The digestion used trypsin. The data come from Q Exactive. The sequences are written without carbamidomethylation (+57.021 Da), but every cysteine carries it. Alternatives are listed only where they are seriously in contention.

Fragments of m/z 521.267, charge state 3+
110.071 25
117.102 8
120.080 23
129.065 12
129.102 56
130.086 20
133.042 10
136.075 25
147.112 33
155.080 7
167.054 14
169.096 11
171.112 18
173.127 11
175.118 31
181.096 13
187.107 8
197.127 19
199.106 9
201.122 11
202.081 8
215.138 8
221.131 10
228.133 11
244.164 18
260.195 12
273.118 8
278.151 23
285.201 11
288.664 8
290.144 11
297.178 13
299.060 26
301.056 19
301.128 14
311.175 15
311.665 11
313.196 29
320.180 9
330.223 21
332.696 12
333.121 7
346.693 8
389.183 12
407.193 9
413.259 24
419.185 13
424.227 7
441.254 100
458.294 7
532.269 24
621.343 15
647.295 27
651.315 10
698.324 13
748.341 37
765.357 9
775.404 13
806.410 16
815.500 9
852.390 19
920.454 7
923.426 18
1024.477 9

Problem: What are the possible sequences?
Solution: {"RGVQPTASNMLEMK": "99%"}

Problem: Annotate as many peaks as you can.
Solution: {"b4": 441.254, "y1-H2O": 129.102, "y1": 147.112, "b3": 313.196, "a4": 413.259, "y2": 278.151, "y1-NH3": 130.086, "y7": 852.390, "y8": 923.426, "b6-H2O": 621.343, "b6-H2O^2": 311.175, "y3-H2O": 389.183, "b6-NH3^2": 311.665, "a3": 285.201, "y5": 651.315, "b4^2": 221.131, "y3": 407.193, "y6": 765.357, "b6^2": 320.180, "y9": 1024.477, "int ASN": 273.118, "b7-H2O^2": 346.693, "b4-NH3": 424.227, "int SNM": 333.121}